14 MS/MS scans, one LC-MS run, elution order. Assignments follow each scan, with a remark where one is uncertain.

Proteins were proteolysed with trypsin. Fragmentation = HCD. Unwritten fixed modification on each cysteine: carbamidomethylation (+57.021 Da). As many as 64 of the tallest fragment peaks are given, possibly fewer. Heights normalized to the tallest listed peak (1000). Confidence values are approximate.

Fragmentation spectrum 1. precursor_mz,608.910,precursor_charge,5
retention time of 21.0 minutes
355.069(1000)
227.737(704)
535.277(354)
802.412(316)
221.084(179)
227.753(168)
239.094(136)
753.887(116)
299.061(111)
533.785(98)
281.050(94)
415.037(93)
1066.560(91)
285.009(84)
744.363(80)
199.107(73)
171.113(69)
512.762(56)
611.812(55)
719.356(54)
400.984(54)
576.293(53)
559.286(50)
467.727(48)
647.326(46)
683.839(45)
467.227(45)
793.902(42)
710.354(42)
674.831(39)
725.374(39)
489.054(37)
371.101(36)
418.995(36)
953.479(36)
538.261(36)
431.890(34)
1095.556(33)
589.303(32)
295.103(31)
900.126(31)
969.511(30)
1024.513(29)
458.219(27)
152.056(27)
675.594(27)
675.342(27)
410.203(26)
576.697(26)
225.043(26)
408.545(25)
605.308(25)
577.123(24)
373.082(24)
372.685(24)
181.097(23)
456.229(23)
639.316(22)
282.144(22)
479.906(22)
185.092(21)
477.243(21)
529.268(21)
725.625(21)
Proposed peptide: GSPTPSGTRPTAGQAAPPSQQPPKPQEQSR
Confidence in the match: 0.60
Other candidates: none found
What each peak is:
| m/z | ion |
|---|---|
| 282.14 | PPS internal |
| 372.69 | y6++ |
| 410.20 | PPSQ internal |
| 533.79 | y9++ |
| 535.28 | y14+++ |
| 538.26 | PPSQQ internal |
| 589.30 | y10-NH3++ |
| 605.31 | parent-H2O^5 |
| 639.32 | b14-H2O++ |
| 674.83 | b15-H2O++ |
| 683.84 | b15++ |
| 710.35 | b16-H2O++ |
| 719.36 | b16++ |
| 744.36 | y6 |
| 753.89 | y13++ |
| 793.90 | y14-NH3++ |
| 802.41 | y14++ |
| 900.13 | y26+++ |
| 969.51 | y8 |
| 1066.56 | y9 |

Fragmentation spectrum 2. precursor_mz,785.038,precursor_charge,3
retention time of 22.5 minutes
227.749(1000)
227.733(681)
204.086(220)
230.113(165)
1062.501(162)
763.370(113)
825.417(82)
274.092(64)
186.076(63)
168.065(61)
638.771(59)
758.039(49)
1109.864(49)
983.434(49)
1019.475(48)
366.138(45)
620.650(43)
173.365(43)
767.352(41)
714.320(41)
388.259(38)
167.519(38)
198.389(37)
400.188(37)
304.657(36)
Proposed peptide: TQSSGQDGRPQEELHAEDLQK
Confidence in the match: 0.60
Other candidates: none found
What each peak is:
| m/z | ion |
|---|---|
| 230.11 | b2 |
| 388.26 | y3 |
| 825.42 | y14++ |
| 983.43 | b18++ |
| 1062.50 | y19++ |

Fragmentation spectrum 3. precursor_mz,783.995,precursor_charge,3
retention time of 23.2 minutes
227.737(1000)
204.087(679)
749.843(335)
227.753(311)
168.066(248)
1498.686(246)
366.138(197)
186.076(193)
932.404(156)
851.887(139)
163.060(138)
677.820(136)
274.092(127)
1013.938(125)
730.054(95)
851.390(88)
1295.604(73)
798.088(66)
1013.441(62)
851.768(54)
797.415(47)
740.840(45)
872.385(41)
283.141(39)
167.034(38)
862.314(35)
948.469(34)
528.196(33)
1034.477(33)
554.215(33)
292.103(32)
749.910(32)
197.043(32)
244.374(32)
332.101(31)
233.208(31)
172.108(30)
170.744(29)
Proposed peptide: DFQYNEEEMRADKEEM[Oxidation]NR
Confidence in the match: 0.35
Other candidates: DFQYNEEEM[Oxidation]RADKEEMNR (prob. 0.20)
What each peak is (best match):
| m/z | ion |
|---|---|
| 554.22 | b4 |
| 1295.60 | y10 |

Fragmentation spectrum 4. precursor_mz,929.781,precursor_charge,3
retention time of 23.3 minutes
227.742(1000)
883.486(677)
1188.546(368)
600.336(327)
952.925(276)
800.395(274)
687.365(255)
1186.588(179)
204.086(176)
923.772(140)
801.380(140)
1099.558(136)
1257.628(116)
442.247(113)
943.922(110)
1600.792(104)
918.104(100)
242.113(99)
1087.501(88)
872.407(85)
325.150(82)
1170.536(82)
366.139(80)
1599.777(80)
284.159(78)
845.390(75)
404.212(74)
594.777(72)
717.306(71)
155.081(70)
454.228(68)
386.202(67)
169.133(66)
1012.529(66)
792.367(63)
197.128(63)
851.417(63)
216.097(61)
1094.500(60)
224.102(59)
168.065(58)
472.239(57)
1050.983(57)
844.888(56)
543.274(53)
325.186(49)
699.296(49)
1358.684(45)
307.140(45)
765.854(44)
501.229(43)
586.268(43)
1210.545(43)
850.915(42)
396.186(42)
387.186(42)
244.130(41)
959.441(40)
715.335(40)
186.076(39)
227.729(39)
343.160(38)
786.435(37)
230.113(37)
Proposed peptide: KDVEAGGSQSQTPGSTASSEPVSPVQEK
Confidence in the match: 0.99
Other candidates: none found
Modifications: none
Residues the ladder does not order: K1-D2, V3-E4, G6-Q9, P13-S15, P24-V25, Q26-K28
What each peak is:
| m/z | ion |
|---|---|
| 155.08 | PG internal |
| 169.13 | PV-CO internal |
| 197.13 | PV internal |
| 216.10 | SQ internal |
| 224.10 | PGS-H2O internal |
| 230.11 | QT internal |
| 242.11 | PGS internal |
| 244.13 | b2 |
| 284.16 | PVS internal |
| 325.19 | b3-H2O |
| 343.16 | TPGS internal |
| 386.20 | y3-H2O |
| 387.19 | y3-NH3 |
| 404.21 | y3 |
| 442.25 | y8++ |
| 454.23 | b4-H2O |
| 472.24 | b4 |
| 501.23 | PGSTAS internal |
| 543.27 | b5 |
| 586.27 | b12-NH3++ |
| 594.78 | b12++ |
| 600.34 | y5 |
| 687.37 | y6 |
| 715.34 | b15++ |
| 765.85 | b16++ |
| 786.44 | y7 |
| 792.37 | b17-H2O++ |
| 800.40 | y16++ |
| 844.89 | b18++ |
| 845.39 | b18++ iso1 |
| 850.92 | y17++ |
| 851.42 | y17++ iso1 |
| 872.41 | b9 |
| 883.49 | y8 |
| 923.77 | parent-H2O+++ |
| 943.92 | b20-H2O++ |
| 952.93 | b20++ |
| 959.44 | b10 |
| 1012.53 | y9 |
| 1050.98 | b22++ |
| 1087.50 | b11 |
| 1094.50 | b23++ |
| 1099.56 | y10 |
| 1170.54 | b12-H2O |
| 1186.59 | y11 |
| 1188.55 | b12 |
| 1257.63 | y12 |
| 1358.68 | y13 |
| 1599.78 | y16 |
| 1600.79 | y16 iso1 |

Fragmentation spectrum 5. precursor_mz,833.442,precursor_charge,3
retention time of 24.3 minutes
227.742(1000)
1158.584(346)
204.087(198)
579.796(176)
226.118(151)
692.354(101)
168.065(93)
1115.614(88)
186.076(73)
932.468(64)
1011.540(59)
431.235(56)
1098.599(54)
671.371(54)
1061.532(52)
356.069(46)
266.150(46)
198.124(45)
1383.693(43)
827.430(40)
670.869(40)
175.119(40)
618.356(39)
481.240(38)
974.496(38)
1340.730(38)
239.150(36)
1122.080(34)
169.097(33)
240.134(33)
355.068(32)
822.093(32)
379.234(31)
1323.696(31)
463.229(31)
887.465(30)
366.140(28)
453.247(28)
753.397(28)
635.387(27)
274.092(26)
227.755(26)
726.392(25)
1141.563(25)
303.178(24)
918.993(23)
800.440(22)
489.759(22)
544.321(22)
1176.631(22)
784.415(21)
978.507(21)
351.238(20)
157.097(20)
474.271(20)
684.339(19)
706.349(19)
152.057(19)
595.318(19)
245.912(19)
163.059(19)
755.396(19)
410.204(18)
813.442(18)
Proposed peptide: QKPAPLPPAGSAPQPSSSQQIQQR
Confidence in the match: 0.90
Other candidates: none found
Modifications: none
Residues the ladder does not order: Q1-L6, P7-A12, P13-Q14
What each peak is:
| m/z | ion |
|---|---|
| 169.10 | b3-NH3++ |
| 175.12 | y1 |
| 226.12 | PAG internal |
| 239.15 | b2-H2O |
| 240.13 | b2-NH3 |
| 266.15 | PAP internal |
| 303.18 | y2 |
| 379.23 | PAPL internal |
| 410.20 | PQPS internal |
| 431.24 | y3 |
| 481.24 | PPAGSA internal |
| 544.32 | y4 |
| 579.80 | y10++ |
| 618.36 | b6-NH3 |
| 635.39 | b6 |
| 670.87 | b14++ |
| 671.37 | b14++ iso1 |
| 692.35 | y12++ |
| 800.44 | y6 |
| 827.43 | parent-H2O+++ |
| 887.47 | y7 |
| 932.47 | y18++ |
| 974.50 | y8 |
| 1061.53 | y9 |
| 1098.60 | b12-NH3 |
| 1115.61 | b12 |
| 1141.56 | y10-NH3 |
| 1158.58 | y10 |
| 1176.63 | y23-H2O++ |
| 1323.70 | b14-NH3 |
| 1340.73 | b14 |
| 1383.69 | y12 |

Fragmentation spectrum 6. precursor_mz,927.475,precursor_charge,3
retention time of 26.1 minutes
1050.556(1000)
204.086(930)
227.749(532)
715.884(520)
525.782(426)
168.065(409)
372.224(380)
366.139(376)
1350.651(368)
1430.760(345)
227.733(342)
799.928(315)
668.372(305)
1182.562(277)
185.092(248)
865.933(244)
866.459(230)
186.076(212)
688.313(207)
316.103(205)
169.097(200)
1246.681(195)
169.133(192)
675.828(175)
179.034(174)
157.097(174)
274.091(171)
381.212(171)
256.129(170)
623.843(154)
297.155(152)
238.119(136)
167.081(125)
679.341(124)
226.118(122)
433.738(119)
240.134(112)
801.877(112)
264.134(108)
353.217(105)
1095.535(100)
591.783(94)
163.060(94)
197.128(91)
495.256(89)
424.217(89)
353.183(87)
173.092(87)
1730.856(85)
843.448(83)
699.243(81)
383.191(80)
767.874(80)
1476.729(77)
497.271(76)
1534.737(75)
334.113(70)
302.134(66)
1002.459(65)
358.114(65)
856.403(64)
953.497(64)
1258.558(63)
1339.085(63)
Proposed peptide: TAEEKEPAAPASPAPSPVPSPTPAQPQK
Confidence in the match: 0.90
Other candidates: none found
Modifications: none
Residues the ladder does not order: T1-A2, E4-E6, P7-A8, A9-A11, P13-A14, P15-S16, P17-V18, P21-T22, P23-Q25, P26-K28
What each peak is:
| m/z | ion |
|---|---|
| 157.10 | SP-CO internal |
| 167.08 | SP-H2O internal |
| 169.10 | PA internal |
| 169.13 | PV-CO internal |
| 173.09 | b2 |
| 185.09 | SP internal |
| 197.13 | PV internal |
| 226.12 | QP internal |
| 238.12 | PAS-H2O internal |
| 240.13 | PAA internal |
| 256.13 | PAS internal |
| 297.16 | PAQ internal |
| 302.13 | b3 |
| 353.18 | PASP internal |
| 372.22 | y3 |
| 381.21 | PSPV internal |
| 383.19 | PSPT internal |
| 424.22 | PASPA internal |
| 433.74 | y8++ |
| 495.26 | PTPAQ internal |
| 525.78 | y10++ |
| 591.78 | b12++ |
| 623.84 | y12++ |
| 668.37 | y6 |
| 675.83 | b14++ |
| 688.31 | b6 |
| 715.88 | y14++ |
| 767.87 | b16++ |
| 799.93 | y16++ |
| 843.45 | y17++ |
| 856.40 | b8 |
| 865.93 | b18++ |
| 953.50 | y9 |
| 1050.56 | y10 |
| 1095.54 | b11 |
| 1182.56 | b12 |
| 1246.68 | y12 |
| 1350.65 | b14 |
| 1430.76 | y14 |
| 1534.74 | b16 |
| 1730.86 | b18 |

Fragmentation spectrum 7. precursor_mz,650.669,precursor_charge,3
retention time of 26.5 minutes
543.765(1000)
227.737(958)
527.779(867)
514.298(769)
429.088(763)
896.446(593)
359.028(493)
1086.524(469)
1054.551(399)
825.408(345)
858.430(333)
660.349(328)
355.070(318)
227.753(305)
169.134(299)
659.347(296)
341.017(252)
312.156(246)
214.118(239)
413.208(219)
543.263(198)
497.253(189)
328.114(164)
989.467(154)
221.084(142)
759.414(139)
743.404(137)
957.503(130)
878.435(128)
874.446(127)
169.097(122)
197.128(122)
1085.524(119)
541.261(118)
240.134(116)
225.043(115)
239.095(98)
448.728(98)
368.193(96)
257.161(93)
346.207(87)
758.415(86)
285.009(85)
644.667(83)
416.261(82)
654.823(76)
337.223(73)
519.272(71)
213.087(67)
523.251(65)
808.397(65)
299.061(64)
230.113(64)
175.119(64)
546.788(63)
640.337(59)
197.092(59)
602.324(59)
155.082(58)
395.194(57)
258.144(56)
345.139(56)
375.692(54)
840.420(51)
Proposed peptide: TPGPLSSQGAPVDTQPAAQK
Confidence in the match: 0.90
Other candidates: none found
Modifications: none
Residues the ladder does not order: T1-G9, T14-Q15, P16-A17, A18-K20
What each peak is:
| m/z | ion |
|---|---|
| 240.13 | PAA internal |
| 257.16 | y2-H2O |
| 258.14 | y2-NH3 |
| 312.16 | PVD internal |
| 345.14 | DTQ internal |
| 346.21 | y3 |
| 368.19 | QPAA internal |
| 514.30 | y5 |
| 527.78 | y10++ |
| 541.26 | PVDTQ internal |
| 644.67 | parent-H2O+++ |
| 743.40 | y7 |
| 825.41 | b9 |
| 840.42 | y8-H2O |
| 858.43 | y8 |
| 878.44 | b10-H2O |
| 896.45 | b10 |
| 957.50 | y9 |
| 1054.55 | y10 |
Likely co-fragmented peptide: VNPDDVGGEALGR (2+), giving y1 175.12, b2 214.12, y4 416.26, y6 602.32, y7 659.35, y8 758.42, y11 1085.52

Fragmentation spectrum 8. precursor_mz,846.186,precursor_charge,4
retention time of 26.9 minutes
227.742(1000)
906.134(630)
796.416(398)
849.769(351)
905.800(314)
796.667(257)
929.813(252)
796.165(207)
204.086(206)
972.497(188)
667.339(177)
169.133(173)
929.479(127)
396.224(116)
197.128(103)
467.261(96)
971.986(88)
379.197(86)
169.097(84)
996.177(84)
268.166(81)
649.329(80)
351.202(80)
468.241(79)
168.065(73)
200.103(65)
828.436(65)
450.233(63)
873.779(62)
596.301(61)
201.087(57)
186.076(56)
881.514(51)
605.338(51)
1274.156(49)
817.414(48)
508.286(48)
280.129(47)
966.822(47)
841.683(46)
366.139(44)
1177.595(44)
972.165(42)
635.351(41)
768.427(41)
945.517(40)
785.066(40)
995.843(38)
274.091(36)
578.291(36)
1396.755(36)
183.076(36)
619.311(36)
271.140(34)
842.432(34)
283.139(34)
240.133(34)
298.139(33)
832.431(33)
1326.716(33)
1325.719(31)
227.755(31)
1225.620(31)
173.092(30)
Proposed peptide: EAPVAQAPAPPPGQKPAGDAAAGSGSGVLGRPVM[Oxidation]EK
Confidence in the match: 0.90
Other candidates: none found
Modifications: oxidation on M34
Residues the ladder does not order: E1-A2, P8-A9, P12-K15, P16-V28, G30-R31, P32-K36
What each peak is:
| m/z | ion |
|---|---|
| 173.09 | a2 |
| 183.08 | b2-H2O |
| 200.10 | AAG internal |
| 201.09 | b2 |
| 240.13 | APA internal |
| 268.17 | APV internal |
| 271.14 | AQA internal |
| 280.13 | b3-H2O |
| 283.14 | PGQ internal |
| 298.14 | b3 |
| 379.20 | b4-H2O |
| 396.22 | PVAQ internal |
| 450.23 | b5-H2O |
| 467.26 | PVAQA internal |
| 468.24 | b5 |
| 508.29 | PPGQK internal |
| 578.29 | b6-H2O |
| 596.30 | b6 |
| 605.34 | PPPGQK internal |
| 619.31 | y5 |
| 649.33 | b7-H2O |
| 667.34 | b7 |
| 785.07 | y25+++ |
| 796.17 | y34++++ |
| 796.42 | y34++++ iso1 |
| 796.67 | y34++++ iso2 |
| 817.41 | y26+++ |
| 832.43 | y7 |
| 841.68 | parent-H2O++++ |
| 849.77 | y27+++ |
| 881.51 | y8-CH4SO |
| 905.80 | y29+++ |
| 906.13 | y29+++ iso1 |
| 929.48 | y30+++ |
| 929.81 | y30+++ iso1 |
| 945.52 | y8 |
| 971.99 | y21++ |
| 972.17 | y31+++ |
| 995.84 | y32+++ |
| 996.18 | y32+++ iso1 |
| 1225.62 | y26++ |
| 1274.16 | y27++ |
| 1325.72 | y14-CH4SO |
| 1326.72 | y14-CH4SO iso1 |
| 1396.76 | y15-CH4SO |

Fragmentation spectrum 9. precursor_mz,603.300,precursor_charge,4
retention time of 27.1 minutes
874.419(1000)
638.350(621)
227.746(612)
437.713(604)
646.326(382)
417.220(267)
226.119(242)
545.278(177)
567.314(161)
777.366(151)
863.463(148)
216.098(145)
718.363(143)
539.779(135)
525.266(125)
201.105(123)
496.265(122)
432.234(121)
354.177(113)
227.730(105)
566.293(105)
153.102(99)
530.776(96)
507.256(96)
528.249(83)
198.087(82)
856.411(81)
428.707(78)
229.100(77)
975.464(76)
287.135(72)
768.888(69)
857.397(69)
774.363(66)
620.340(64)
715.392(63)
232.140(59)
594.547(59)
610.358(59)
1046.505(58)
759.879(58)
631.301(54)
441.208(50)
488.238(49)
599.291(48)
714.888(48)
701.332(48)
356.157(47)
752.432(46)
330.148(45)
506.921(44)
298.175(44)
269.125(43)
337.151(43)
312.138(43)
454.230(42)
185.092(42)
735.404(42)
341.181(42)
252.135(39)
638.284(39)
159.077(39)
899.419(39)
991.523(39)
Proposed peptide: LPSPTAAPQQSASQATPMTQGQGR
Confidence in the match: 0.98
Other candidates: none found
Modifications: none
Residues the ladder does not order: L1-S3, P4-A6, S11-A12, S13-Q14, G21-Q22, G23-R24
What each peak is:
| m/z | ion |
|---|---|
| 159.08 | SA internal |
| 185.09 | PS internal |
| 198.09 | QS-H2O internal |
| 201.11 | PM-CO internal |
| 216.10 | QS internal |
| 226.12 | PQ internal |
| 229.10 | PM internal |
| 232.14 | y2 |
| 269.13 | QSA-H2O internal |
| 287.14 | QSA internal |
| 298.18 | b3 |
| 312.14 | TPM-H2O internal |
| 330.15 | TPM internal |
| 341.18 | PTAA internal |
| 354.18 | PQQ internal |
| 417.22 | y4 |
| 428.71 | y8-H2O++ |
| 437.71 | y8++ |
| 441.21 | PQQS internal |
| 454.23 | PSPTA internal |
| 488.24 | y9++ |
| 525.27 | PSPTAA internal |
| 528.25 | y5-NH3 |
| 545.28 | y5 |
| 566.29 | PTAAPQ internal |
| 567.31 | b6 |
| 610.36 | a7 |
| 620.34 | b7-H2O |
| 631.30 | y12++ |
| 638.35 | b7 |
| 646.33 | y6 |
| 701.33 | y14-H2O++ |
| 735.40 | b8 |
| 774.36 | y15++ |
| 777.37 | y7 |
| 856.41 | y8-H2O |
| 857.40 | y8-NH3 |
| 863.46 | b9 |
| 874.42 | y8 |
| 975.46 | y9 |
| 991.52 | b10 |
| 1046.51 | y10 |

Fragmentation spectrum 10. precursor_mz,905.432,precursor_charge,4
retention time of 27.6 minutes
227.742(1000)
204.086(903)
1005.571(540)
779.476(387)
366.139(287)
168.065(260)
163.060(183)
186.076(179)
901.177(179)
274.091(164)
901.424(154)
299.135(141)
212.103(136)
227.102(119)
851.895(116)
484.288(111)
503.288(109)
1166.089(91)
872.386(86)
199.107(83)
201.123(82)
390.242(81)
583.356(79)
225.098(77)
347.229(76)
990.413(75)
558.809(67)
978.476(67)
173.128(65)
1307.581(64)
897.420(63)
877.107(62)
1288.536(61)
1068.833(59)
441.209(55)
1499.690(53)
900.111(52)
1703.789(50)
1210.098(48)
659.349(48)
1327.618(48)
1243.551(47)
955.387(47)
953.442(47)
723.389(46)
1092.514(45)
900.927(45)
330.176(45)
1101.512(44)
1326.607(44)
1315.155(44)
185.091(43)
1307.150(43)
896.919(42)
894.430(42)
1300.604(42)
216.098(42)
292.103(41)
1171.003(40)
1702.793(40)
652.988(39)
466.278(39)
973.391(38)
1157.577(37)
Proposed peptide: LSSGADGNNSSPNSPASFSGHTTPSQQPEPVVHSLK
Confidence in the match: 0.90
Other candidates: none found
Modifications: none
Residues the ladder does not order: L1-S2, S3-S11, P12-S14, P15-T23, P24-Q26, P28-E29, P30-V31, S34-K36
What each peak is:
| m/z | ion |
|---|---|
| 173.13 | a2 |
| 201.12 | b2 |
| 216.10 | SGA internal |
| 299.14 | SPN internal |
| 347.23 | y3 |
| 390.24 | y7++ |
| 441.21 | PSQQ internal |
| 466.28 | y4-H2O |
| 484.29 | y4 |
| 503.29 | y9++ |
| 558.81 | y10-NH3++ |
| 583.36 | y5 |
| 659.35 | PEPVVH internal |
| 723.39 | y13++ |
| 779.48 | y7 |
| 877.11 | y25+++ |
| 900.93 | parent-H2O++++ |
| 901.18 | parent-NH3++++ |
| 901.42 | parent-NH3++++ iso1 |
| 973.39 | b11-NH3 |
| 990.41 | b11 |
| 1005.57 | y9 |
| 1157.58 | y22-NH3++ |
| 1166.09 | y22++ |
| 1171.00 | b25-NH3++ |
| 1243.55 | b26++ |
| 1288.54 | b14 |
| 1307.58 | b27++ |
| 1315.16 | y25++ |

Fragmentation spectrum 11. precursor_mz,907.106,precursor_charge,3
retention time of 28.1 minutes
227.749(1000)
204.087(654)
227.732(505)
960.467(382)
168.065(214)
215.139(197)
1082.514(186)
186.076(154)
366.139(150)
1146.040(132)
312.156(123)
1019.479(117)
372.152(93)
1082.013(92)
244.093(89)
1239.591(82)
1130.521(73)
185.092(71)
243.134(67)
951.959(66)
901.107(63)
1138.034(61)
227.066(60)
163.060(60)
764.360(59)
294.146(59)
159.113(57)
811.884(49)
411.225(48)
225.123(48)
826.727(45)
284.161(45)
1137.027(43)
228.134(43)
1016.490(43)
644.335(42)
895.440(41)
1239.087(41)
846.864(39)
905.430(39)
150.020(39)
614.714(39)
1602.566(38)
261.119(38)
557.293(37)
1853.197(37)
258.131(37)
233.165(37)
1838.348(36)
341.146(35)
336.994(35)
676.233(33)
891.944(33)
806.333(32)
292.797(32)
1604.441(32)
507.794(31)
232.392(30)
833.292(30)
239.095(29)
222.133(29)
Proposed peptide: ELSVQDQPSLSSTSLQNSSSHTTSAK
Confidence in the match: 0.90
Other candidates: none found
Modifications: none
Residues the ladder does not order: E1-L2, S3-V4, D6-Q7, P8-L10, S11-Q16, H21-K26
What each peak is:
| m/z | ion |
|---|---|
| 215.14 | a2 |
| 225.12 | b2-H2O |
| 243.13 | b2 |
| 312.16 | b3-H2O |
| 341.15 | DQP internal |
| 372.15 | QDQ internal |
| 411.23 | b4-H2O |
| 557.29 | b5 |
| 644.34 | y6 |
| 811.88 | y16++ |
| 901.11 | parent-H2O+++ |
| 905.43 | y9 |
| 951.96 | y19-NH3++ |
| 960.47 | y19++ |
| 1019.48 | y10 |
| 1082.01 | y21++ |
| 1082.51 | y21++ iso1 |
| 1137.03 | y22-H2O++ |
| 1146.04 | y22++ |
| 1239.09 | y24++ |
| 1239.59 | y24++ iso1 |

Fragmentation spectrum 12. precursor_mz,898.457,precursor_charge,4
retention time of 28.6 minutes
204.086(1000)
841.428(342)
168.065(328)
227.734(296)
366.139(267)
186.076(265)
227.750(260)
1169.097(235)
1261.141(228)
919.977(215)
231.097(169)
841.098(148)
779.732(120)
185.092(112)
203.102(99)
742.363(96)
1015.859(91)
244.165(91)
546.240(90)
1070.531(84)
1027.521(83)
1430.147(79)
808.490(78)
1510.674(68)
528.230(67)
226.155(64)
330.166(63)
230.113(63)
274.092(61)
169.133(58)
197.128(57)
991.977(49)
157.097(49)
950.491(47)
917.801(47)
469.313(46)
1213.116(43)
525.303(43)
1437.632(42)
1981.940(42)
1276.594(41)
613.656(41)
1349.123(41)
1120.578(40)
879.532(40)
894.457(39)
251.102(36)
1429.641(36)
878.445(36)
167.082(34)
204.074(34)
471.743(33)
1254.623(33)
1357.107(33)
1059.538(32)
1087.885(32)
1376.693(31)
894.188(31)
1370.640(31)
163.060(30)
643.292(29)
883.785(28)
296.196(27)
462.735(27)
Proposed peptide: TEVSEPVVTQPSPSVSQPSSSQSEEKAPELPKPK
Confidence in the match: 0.90
Other candidates: none found
Modifications: none
Residues the ladder does not order: T1-E2, S4-E5, P11-S12, S14-V15, S16-Q17, P18-K26, P28-L30, P31-K32, P33-K34
What each peak is:
| m/z | ion |
|---|---|
| 157.10 | PS-CO internal |
| 167.08 | PS-H2O internal |
| 169.13 | PV-CO internal |
| 185.09 | PS internal |
| 197.13 | PV internal |
| 203.10 | a2 |
| 226.16 | y2-H2O |
| 230.11 | TQ internal |
| 231.10 | b2 |
| 244.17 | y2 |
| 296.20 | PVV internal |
| 330.17 | b3 |
| 469.31 | y4 |
| 525.30 | PVVTQ internal |
| 528.23 | b5-H2O |
| 546.24 | b5 |
| 613.66 | y17+++ |
| 643.29 | b6 |
| 742.36 | b7 |
| 779.73 | y22+++ |
| 808.49 | y7 |
| 841.10 | y24+++ |
| 841.43 | b8 |
| 879.53 | y8 |
| 883.79 | y25+++ |
| 919.98 | y17++ |
| 950.49 | y27+++ |
| 1015.86 | y29+++ |
| 1027.52 | y19++ |
| 1070.53 | b10 |
| 1087.89 | y31+++ |
| 1120.58 | y21++ |
| 1169.10 | y22++ |
| 1254.62 | b12 |
| 1261.14 | y24++ |

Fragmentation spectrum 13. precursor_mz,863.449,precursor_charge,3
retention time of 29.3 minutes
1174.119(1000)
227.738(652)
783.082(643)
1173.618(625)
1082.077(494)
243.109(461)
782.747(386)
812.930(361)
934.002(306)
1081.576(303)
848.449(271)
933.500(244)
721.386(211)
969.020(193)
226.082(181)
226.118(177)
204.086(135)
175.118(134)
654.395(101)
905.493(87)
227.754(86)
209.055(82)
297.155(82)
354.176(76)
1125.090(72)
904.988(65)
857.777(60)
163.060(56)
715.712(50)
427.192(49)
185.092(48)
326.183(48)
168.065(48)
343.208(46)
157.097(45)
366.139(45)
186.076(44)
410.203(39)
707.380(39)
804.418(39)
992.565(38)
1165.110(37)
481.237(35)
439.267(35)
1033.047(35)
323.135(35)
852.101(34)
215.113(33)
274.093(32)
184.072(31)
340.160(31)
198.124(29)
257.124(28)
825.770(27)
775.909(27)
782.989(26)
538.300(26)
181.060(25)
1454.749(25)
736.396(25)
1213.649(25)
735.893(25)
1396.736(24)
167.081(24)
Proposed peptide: NQPSPQAGLAGPGPSGYGAARPTIPAR
Confidence in the match: 0.99
Other candidates: none found
Modifications: none
Residues the ladder does not order: N1-Q2, G11-P12, P14-R21, P22-I24, P25-A26
What each peak is:
| m/z | ion |
|---|---|
| 157.10 | PS-CO internal |
| 167.08 | PS-H2O internal |
| 175.12 | y1 |
| 185.09 | PS internal |
| 198.12 | QP-CO internal |
| 215.11 | a2 |
| 226.08 | b2-NH3 |
| 226.12 | QP internal |
| 243.11 | b2 |
| 257.12 | QAG internal |
| 297.16 | PQA internal |
| 323.14 | b3-NH3 |
| 326.18 | y3-NH3 |
| 340.16 | b3 |
| 343.21 | y3 |
| 354.18 | PQAG internal |
| 410.20 | QPSP internal |
| 427.19 | b4 |
| 439.27 | y4-NH3 |
| 481.24 | PSPQA internal |
| 538.30 | PQAGLA internal |
| 654.40 | y6 |
| 707.38 | y14++ |
| 735.89 | y15++ |
| 736.40 | y15++ iso1 |
| 775.91 | y16-NH3++ |
| 782.75 | y25+++ |
| 783.08 | y25+++ iso1 |
| 804.42 | y17-NH3++ |
| 812.93 | y17++ |
| 848.45 | y18++ |
| 857.78 | parent-NH3+++ |
| 904.99 | y19++ |
| 905.49 | y19++ iso1 |
| 933.50 | y20++ |
| 934.00 | y20++ iso1 |
| 969.02 | y21++ |
| 992.57 | y10-NH3 |
| 1033.05 | y22++ |
| 1081.58 | y23++ |
| 1082.08 | y23++ iso1 |
| 1125.09 | y24++ |
| 1165.11 | y25-NH3++ |
| 1173.62 | y25++ |
| 1174.12 | y25++ iso1 |
| 1396.74 | y14-NH3 |

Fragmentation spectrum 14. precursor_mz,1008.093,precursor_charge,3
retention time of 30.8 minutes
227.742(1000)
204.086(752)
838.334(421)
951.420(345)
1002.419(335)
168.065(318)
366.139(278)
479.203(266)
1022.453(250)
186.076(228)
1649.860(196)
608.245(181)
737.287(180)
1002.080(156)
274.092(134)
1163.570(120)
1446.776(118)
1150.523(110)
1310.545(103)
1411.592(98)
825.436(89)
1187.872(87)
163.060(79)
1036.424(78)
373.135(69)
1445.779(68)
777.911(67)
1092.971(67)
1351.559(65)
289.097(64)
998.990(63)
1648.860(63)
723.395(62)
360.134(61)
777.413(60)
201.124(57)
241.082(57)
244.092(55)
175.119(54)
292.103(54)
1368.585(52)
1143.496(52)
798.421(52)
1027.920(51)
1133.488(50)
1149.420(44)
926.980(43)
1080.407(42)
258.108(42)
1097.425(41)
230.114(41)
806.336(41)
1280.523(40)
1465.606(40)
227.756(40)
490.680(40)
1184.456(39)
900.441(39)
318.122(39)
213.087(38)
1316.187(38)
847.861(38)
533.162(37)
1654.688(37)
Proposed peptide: QEDCPGSHSVSLANETCQALTEEGSCR
Confidence in the match: 0.99
Other candidates: none found
Modifications: only the fixed ones
Residues the ladder does not order: Q1-E2, P5-V10, L12-A13, N14-E15, G24-C26
What each peak is:
| m/z | ion |
|---|---|
| 175.12 | y1 |
| 201.12 | SL internal |
| 230.11 | a2 |
| 241.08 | b2-NH3 |
| 244.09 | NE internal |
| 258.11 | b2 |
| 289.10 | CQ internal |
| 318.12 | y2-NH3 |
| 360.13 | CQA internal |
| 373.14 | b3 |
| 479.20 | y4 |
| 490.68 | b9-H2O++ |
| 533.16 | b4 |
| 608.25 | y5 |
| 737.29 | y6 |
| 806.34 | b15++ |
| 838.33 | y7 |
| 847.86 | b16-H2O++ |
| 951.42 | y8 |
| 1002.08 | parent-H2O+++ |
| 1002.42 | parent-NH3+++ |
| 1022.45 | y9 |
| 1027.92 | b19-NH3++ |
| 1036.42 | b19++ |
| 1080.41 | b10-NH3 |
| 1092.97 | b20++ |
| 1097.43 | b10 |
| 1133.49 | y10-NH3 |
| 1143.50 | b21++ |
| 1150.52 | y10 |
| 1184.46 | b11 |
| 1280.52 | b12-NH3 |
| 1310.55 | y11 |
| 1351.56 | b13-NH3 |
| 1368.59 | b13 |
| 1411.59 | y12 |
| 1465.61 | b14-NH3 |
| 1654.69 | y14 |